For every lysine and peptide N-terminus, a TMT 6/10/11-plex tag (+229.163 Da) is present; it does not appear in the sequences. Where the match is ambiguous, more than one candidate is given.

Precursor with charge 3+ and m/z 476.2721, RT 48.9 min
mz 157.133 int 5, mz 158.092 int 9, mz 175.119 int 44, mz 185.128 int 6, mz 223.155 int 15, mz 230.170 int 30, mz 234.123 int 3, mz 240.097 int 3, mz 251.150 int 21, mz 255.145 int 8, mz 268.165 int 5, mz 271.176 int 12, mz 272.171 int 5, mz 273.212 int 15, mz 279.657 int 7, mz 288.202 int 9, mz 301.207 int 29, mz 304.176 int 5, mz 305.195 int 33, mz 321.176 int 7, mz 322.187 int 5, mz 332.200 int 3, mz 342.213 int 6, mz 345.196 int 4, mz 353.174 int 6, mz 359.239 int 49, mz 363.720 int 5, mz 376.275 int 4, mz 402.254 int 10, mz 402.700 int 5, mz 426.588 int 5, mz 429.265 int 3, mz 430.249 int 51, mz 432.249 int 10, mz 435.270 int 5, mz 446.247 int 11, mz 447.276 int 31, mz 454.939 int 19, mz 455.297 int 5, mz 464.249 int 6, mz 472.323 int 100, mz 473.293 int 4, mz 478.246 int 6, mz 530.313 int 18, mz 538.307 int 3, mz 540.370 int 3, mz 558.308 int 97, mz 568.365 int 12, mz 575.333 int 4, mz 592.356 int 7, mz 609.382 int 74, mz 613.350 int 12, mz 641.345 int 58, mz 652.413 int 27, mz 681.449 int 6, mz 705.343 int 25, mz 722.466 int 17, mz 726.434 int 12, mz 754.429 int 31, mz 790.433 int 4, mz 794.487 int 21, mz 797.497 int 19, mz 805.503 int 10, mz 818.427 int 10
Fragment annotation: 175.119: y1 | 288.202: y2 | 359.239: y3 | 472.323: y4 | 609.382: y5 | 305.195: y5^2 | 722.466: y6 | 301.207: b1 | 430.249: b2 | 558.308: b3 | 705.343: b4 | 818.427: b5 | 478.246: b6^2 | 158.092: y1-NH3 | 271.176: y2-NH3 | 342.213: y3-NH3 | 455.297: y4-NH3 | 592.356: y5-NH3 | 805.503: y7-CH4SO | 641.345: b4-CH4SO | 754.429: b5-CH4SO | 273.212: a1 | 402.254: a2 | 530.313: a3 | 790.433: a5 | 454.939: precursor-CH4SO^3 | 157.133: int. LA-CO | 185.128: int. LA | 223.155: int. LH-CO | 251.150: int. LH | 322.187: int. HLA | 435.270: int. LHLA | 230.170: intact tag
What it could be:
#1 AEQM(ox)LHLALR (confidence 99%)
Theoretical neutral mass: 1425.7965 Da
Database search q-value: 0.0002
Residues whose order the peaks leave open: none

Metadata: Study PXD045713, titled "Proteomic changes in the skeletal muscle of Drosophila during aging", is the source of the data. Material from Drosophila melanogaster was analysed. Proteins were digested with trypsin. Instrument = Orbitrap Fusion; fragmentation = HCD.